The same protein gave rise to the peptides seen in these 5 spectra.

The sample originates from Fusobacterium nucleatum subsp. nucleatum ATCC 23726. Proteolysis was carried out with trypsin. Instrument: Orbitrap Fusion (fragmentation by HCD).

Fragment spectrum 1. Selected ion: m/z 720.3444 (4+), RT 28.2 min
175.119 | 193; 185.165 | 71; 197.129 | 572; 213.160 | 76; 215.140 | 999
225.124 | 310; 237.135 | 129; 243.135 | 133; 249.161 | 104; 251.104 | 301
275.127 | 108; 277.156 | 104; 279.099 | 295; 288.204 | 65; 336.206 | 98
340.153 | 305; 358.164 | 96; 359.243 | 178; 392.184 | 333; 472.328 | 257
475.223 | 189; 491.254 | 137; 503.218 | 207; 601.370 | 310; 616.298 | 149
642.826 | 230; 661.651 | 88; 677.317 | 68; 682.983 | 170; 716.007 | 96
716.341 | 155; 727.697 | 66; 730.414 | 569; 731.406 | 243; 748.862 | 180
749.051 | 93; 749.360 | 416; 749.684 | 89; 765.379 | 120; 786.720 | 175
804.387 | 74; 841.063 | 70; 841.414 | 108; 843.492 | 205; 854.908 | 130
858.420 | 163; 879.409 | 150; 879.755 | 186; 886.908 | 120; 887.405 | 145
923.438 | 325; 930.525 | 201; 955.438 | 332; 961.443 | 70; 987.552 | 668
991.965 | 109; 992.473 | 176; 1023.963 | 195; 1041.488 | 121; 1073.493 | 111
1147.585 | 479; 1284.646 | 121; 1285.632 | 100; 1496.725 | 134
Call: ELDYLVVHHM(ox)EPDHC(cam)GSIEELALR (prob. 99%)
Peak annotations: 175.119 -> y1 | 185.165 -> internal LV-CO | 213.160 -> internal LV | 215.140 -> a2 | 225.124 -> b2-H2O | 237.135 -> internal VH | 243.135 -> b2 | 249.161 -> internal YL-CO | 251.104 -> internal DY-CO | 275.127 -> internal HH | 277.156 -> internal YL | 279.099 -> internal DY | 288.204 -> y2 | 336.206 -> internal VVH | 340.153 -> b3-H2O | 358.164 -> b3 | 359.243 -> y3 | 392.184 -> internal LDY | 472.328 -> y4 | 491.254 -> internal DYLV | 503.218 -> b4-H2O | 601.370 -> y5 | 616.298 -> b5-H2O | 642.826 -> y11++ | 682.983 -> y17+++ | 716.007 -> y18+++ | 716.341 -> y18+++ isotope | 730.414 -> y6 | 748.862 -> y13++ | 786.720 -> y20+++ | 804.387 -> y14-H2O++ | 841.063 -> y21+++ | 843.492 -> y7 | 854.908 -> y15-CH4SO++ | 879.409 -> y22+++ | 886.908 -> y15++ | 887.405 -> y15++ isotope | 923.438 -> y16-CH4SO++ | 930.525 -> y8 | 955.438 -> y16++ | 987.552 -> y9 | 991.965 -> y17-CH4SO++ | 992.473 -> y17-CH4SO++ isotope | 1023.963 -> y17++ | 1073.493 -> y18++ | 1147.585 -> y10 | 1284.646 -> y11 | 1496.725 -> y13

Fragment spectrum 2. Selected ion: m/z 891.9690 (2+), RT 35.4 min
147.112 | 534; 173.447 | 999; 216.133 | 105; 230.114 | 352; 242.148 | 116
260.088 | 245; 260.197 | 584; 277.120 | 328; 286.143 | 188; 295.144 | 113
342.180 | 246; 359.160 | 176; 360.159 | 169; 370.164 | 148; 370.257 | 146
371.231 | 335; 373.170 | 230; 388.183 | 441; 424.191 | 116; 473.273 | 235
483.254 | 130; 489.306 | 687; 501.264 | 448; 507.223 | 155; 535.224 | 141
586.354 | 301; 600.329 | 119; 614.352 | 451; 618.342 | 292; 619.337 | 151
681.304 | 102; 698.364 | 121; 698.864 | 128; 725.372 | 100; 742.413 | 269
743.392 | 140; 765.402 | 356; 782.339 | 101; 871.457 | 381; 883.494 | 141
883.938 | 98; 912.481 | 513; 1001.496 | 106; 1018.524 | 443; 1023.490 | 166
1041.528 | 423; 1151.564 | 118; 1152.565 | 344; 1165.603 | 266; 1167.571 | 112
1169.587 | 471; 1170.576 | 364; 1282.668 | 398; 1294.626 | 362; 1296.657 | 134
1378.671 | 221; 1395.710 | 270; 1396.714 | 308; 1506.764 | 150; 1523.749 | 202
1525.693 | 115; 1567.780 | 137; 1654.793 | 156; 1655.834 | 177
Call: KSGDLLQEFFETQIK (prob. 99%)
Peak annotations: 147.112 -> y1 | 216.133 -> b2 | 230.114 -> internal TQ | 242.148 -> internal LQ | 260.088 -> internal SGD | 260.197 -> y2 | 277.120 -> internal EF | 295.144 -> internal FF | 371.231 -> y3-NH3 | 373.170 -> internal SGDL | 388.183 -> b4 | 473.273 -> a5 | 483.254 -> b5-H2O | 489.306 -> y4 | 501.264 -> b5 | 586.354 -> a6 | 600.329 -> y5-H2O | 614.352 -> b6 | 618.342 -> y5 | 725.372 -> b7-NH3 | 742.413 -> b7 | 765.402 -> y6 | 871.457 -> b8 | 912.481 -> y7 | 1001.496 -> b9-NH3 | 1018.524 -> b9 | 1041.528 -> y8 | 1151.564 -> y9-H2O | 1152.565 -> y9-NH3 | 1165.603 -> b10 | 1169.587 -> y9 | 1282.668 -> y10 | 1294.626 -> b11 | 1378.671 -> b12-NH3 | 1523.749 -> b13 | 1567.780 -> y13

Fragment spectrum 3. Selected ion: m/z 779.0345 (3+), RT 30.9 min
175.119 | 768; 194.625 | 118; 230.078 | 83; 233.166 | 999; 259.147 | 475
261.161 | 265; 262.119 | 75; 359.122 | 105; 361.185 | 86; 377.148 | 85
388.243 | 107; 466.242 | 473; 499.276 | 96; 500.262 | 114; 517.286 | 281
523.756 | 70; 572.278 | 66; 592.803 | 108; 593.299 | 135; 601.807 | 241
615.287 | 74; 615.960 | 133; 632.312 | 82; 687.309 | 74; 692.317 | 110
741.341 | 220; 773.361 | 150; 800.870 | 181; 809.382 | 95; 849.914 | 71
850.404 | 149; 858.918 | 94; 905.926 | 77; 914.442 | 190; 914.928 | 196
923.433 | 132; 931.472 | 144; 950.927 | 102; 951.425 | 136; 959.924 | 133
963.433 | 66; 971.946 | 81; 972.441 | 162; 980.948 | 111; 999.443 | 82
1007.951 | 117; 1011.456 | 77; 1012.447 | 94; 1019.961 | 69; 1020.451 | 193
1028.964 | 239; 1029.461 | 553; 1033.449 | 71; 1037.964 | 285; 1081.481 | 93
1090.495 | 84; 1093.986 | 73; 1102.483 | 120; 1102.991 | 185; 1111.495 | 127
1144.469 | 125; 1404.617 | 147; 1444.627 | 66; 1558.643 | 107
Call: LFNDEVNWDRDWLDEGRR (prob. 99%)
Peak annotations: 175.119 -> y1 | 194.625 -> y3++ | 230.078 -> internal ND | 233.166 -> a2 | 259.147 -> y4++ | 261.161 -> b2 | 262.119 -> internal FN | 359.122 -> internal NDE | 377.148 -> internal FND | 388.243 -> y3 | 466.242 -> y7++ | 499.276 -> y4-H2O | 500.262 -> y4-NH3 | 517.286 -> y4 | 523.756 -> y8++ | 592.803 -> y9-H2O++ | 593.299 -> y9-NH3++ | 601.807 -> y9++ | 615.287 -> y5-NH3 | 632.312 -> y5 | 692.317 -> y16+++ | 741.341 -> y17+++ | 773.361 -> parent-NH3+++ | 800.870 -> y12-NH3++ | 809.382 -> y12++ | 849.914 -> y13-H2O++ | 850.404 -> y13-NH3++ | 858.918 -> y13++ | 914.442 -> y7-NH3 | 914.928 -> y14-NH3++ | 923.433 -> y14++ | 931.472 -> y7 | 971.946 -> y15-H2O++ | 972.441 -> y15-NH3++ | 980.948 -> y15++ | 1028.964 -> y16-H2O++ | 1029.461 -> y16-H2O++ isotope | 1037.964 -> y16++ | 1102.991 -> y17-NH3++ | 1111.495 -> y17++ | 1404.617 -> b11

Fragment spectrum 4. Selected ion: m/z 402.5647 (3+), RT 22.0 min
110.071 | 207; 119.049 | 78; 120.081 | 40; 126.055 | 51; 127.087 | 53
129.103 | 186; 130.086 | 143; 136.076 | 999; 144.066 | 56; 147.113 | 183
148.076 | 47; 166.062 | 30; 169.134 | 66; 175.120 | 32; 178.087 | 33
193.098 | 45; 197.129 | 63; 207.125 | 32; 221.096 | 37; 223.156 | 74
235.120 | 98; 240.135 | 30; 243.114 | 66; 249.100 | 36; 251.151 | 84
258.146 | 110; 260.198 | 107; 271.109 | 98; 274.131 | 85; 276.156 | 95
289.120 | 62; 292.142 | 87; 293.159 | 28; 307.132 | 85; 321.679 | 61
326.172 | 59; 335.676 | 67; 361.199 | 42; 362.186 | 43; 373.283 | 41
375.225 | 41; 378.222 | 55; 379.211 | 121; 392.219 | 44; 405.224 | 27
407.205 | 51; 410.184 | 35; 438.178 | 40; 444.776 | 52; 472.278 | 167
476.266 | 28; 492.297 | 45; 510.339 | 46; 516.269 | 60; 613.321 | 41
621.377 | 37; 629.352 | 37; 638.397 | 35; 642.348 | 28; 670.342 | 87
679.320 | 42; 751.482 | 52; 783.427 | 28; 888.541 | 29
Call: YGPHIQHLLK (prob. 99%)
Peak annotations: 110.071 -> immonium H | 129.103 -> y1-H2O | 130.086 -> y1-NH3 | 136.076 -> immonium Y | 147.113 -> y1 | 193.098 -> a2 | 207.125 -> internal PH-CO | 221.096 -> b2 | 223.156 -> internal HI-CO | 235.120 -> internal PH | 251.151 -> internal HI | 260.198 -> y2 | 292.142 -> internal GPH | 373.283 -> y3 | 379.211 -> internal HIQ | 405.224 -> internal GPHI | 444.776 -> y7++ | 476.266 -> internal PHIQ | 492.297 -> internal IQHL | 510.339 -> y4 | 516.269 -> internal HIQH | 613.321 -> internal PHIQH | 621.377 -> y5-NH3 | 638.397 -> y5 | 679.320 -> b6-NH3 | 751.482 -> y6 | 888.541 -> y7

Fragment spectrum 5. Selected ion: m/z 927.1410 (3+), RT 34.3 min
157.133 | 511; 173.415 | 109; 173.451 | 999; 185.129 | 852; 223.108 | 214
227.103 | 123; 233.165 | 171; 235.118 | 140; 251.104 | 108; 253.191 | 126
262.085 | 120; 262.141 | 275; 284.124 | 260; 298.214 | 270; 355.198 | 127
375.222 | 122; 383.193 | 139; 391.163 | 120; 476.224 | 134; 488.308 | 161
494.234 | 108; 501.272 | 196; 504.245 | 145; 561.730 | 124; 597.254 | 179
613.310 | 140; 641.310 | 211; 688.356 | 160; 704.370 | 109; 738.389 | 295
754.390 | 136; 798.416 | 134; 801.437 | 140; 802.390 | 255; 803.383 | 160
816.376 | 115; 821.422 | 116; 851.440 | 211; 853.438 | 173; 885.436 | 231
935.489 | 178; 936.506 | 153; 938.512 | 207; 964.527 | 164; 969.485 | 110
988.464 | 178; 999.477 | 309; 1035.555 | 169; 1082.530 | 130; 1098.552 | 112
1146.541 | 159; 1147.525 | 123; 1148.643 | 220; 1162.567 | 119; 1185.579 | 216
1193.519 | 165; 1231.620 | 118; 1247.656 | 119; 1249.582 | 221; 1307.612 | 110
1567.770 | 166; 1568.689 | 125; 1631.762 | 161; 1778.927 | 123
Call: LALFENIHPIPEGVSYNSYM(ox)LLDK (prob. 99%)
Peak annotations: 157.133 -> a2 | 185.129 -> b2 | 262.141 -> y2 | 284.124 -> internal PEG | 298.214 -> b3 | 375.222 -> y3 | 383.193 -> internal PEGV | 391.163 -> internal FEN | 488.308 -> y4 | 494.234 -> internal ENIH | 504.245 -> internal LFEN | 688.356 -> b6 | 798.416 -> y6 | 801.437 -> b7 | 816.376 -> y14++ | 885.436 -> y7 | 938.512 -> b8 | 999.477 -> y8 | 1035.555 -> b9 | 1098.552 -> y9-CH4SO | 1146.541 -> b20++ | 1148.643 -> b10 | 1162.567 -> y9 | 1185.579 -> y10-CH4SO | 1249.582 -> y10 | 1567.770 -> y14-CH4SO | 1631.762 -> y14

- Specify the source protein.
  Metallo-beta-lactamase domain protein (HMPREF0397_1186, D5RDA1).

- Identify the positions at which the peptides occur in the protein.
  LALFENIHPIPEGVSYNSYMLLDK (21-44), ELDYLVVHHMEPDHCGSIEELALR (72-95), LFNDEVNWDRDWLDEGRR (180-197), YGPHIQHLLK (206-215), KSGDLLQEFFETQIK (355-369).

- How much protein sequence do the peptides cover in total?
  In residues: 91 of 405, or 22%.